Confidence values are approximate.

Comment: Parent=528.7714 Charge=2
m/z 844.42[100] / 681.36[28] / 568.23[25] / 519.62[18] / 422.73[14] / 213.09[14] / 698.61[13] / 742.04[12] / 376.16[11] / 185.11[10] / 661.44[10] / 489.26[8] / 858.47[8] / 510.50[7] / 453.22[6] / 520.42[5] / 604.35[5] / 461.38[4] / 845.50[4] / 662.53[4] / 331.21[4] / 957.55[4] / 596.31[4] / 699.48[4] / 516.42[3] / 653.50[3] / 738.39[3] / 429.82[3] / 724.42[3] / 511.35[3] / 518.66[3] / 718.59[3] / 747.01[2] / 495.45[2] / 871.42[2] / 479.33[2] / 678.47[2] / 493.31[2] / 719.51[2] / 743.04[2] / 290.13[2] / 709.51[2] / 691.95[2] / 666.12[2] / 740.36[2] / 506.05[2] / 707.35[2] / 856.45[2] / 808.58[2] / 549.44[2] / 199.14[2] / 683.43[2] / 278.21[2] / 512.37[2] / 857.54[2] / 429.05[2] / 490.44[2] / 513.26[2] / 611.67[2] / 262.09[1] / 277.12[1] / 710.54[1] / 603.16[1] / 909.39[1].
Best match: VLYLDYDR
ID confidence: very high
Lower-ranked matches: none found
Modified residues: none | Theoretical neutral mass: 1055.5288 Da | Cleavages seen: 6 of 7 | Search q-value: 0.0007 | Protein match: 1,4-alpha-glucan branching enzyme (SAMN02745229_00033, A0A1M5PM82) | Location: 415-422 | Order not fixed by the main ion series: D7-R8
Assignments: 185.11: a2 | 213.09: b2 | 290.13: y2 | 376.16: b3 | 422.73: y6++ | 453.22: y3 | 461.38: a4 | 479.33: y7++ | 489.26: b4 | 490.44: b4 isotope | 519.62: precursor-H2O++ | 568.23: y4 | 604.35: b5 | 681.36: y5 | 844.42: y6 | 845.50: y6 isotope | 957.55: y7

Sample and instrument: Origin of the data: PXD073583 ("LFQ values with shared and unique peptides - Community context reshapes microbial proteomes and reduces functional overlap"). Experimental condition: medium: YCFA medium. Digestion was done with trypsin. Peptides were fragmented with CID. Low-resolution MS/MS; allow 0.5 m/z on fragment masses.